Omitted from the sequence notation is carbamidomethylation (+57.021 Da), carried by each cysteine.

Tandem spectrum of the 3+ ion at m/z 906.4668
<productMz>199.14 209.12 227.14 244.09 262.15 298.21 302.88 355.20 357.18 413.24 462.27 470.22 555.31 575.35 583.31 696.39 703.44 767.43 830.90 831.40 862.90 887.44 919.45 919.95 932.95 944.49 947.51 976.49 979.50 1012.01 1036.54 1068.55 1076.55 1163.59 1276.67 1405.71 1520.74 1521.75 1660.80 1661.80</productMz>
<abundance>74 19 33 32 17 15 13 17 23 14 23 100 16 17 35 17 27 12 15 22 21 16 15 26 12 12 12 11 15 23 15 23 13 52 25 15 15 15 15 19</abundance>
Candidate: [Delta:H(2)C(2)]-SLQDIIAILGM[Oxidation]DELSEEDKLTVSR
How sure: fairly high, 90%
PTMs: an acetaldehyde adduct on the N-terminus and oxidation on M11
Explained intensity: 84%
Backbone bonds with an ion: 18 of 23
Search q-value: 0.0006
Ion assignments:
- 199.14: a2
- 227.14: b2
- 244.09: QD internal
- 262.15: y2
- 298.21: IIA internal
- 355.20: b3
- 357.18: LQD internal
- 413.24: DIIA internal
- 462.27: y4
- 470.22: b4
- 555.31: a5
- 575.35: y5
- 583.31: b5
- 696.39: b6
- 703.44: y6
- 767.43: b7
- 830.90: y15-CH4SO 2+
- 831.40: y15-CH4SO 2+ isotope
- 862.90: y15 2+
- 887.44: y16-CH4SO 2+
- 919.45: y16 2+
- 919.95: y16 2+ isotope
- 947.51: y8
- 1076.55: y9
- 1163.59: y10
- 1276.67: y11
- 1405.71: y12
- 1520.74: y13
- 1521.75: y13 isotope
- 1660.80: y15-CH4SO
- 1661.80: y15-CH4SO isotope

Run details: Sample from Mus musculus. Experimental condition: genotype: wild type; treatment: anti-MCCA antibody pull-down. Proteins were cut into peptides with trypsin. The peptide ions were fragmented by HCD; the mass spectrometer was Q Exactive.